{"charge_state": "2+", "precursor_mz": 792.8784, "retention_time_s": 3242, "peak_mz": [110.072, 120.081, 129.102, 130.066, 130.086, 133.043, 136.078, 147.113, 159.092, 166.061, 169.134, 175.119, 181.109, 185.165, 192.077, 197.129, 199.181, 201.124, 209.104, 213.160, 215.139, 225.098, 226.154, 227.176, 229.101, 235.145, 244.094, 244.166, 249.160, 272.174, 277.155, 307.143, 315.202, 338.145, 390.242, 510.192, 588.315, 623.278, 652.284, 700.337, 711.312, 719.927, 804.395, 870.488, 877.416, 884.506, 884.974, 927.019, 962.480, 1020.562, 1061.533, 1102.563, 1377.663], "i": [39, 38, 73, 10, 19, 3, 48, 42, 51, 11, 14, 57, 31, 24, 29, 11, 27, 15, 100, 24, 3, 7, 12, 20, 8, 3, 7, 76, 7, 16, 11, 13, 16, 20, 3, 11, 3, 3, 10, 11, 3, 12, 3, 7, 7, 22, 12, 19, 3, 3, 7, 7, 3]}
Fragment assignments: 147.113 = y(1) +K, 244.166 = y(2) +P, 315.202 = y(3) +A, 588.315 = y(5) +SW, 962.480 = y(8) +TC(+57.02)I, 209.104 = b(2) +AH, 338.145 = b(3) +E, 510.192 = b(5) +GD, 623.278 = b(6) +I, 129.102 = y(1)-H2O, 130.086 = y(1)-NH3, 226.154 = y(2)-H2O, 181.109 = a(2), 110.072 = imm(H), 133.043 = imm(C(cam)), 159.092 = imm(W)
Suggested sequence: AHEGDITC(+57.02)ISWAPK, 99%
Modifications: carbamidomethylation on C8 | Elemental formula: C69H105N19O22S | Mass error: +1.3 ppm | Backbone bonds with an ion: 8 of 13 | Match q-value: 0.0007 | Neutral mass: 1583.742 Da

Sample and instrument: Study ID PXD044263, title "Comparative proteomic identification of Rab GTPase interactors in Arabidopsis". The analysed material came from Arabidopsis thaliana. Sample details: strain: Col-0; material: roots; treatment: naphthyl acetic acid; dose: 5 µM; time: 3 days after treatment (17 days growth); medium: 0.3x Murashige and Skoog, 1% sucrose, liquid; extract: anti-GFP co-immunoprecipitation of crosslinked microsomes. Digestion: trypsin. MS/MS acquired on Q Exactive.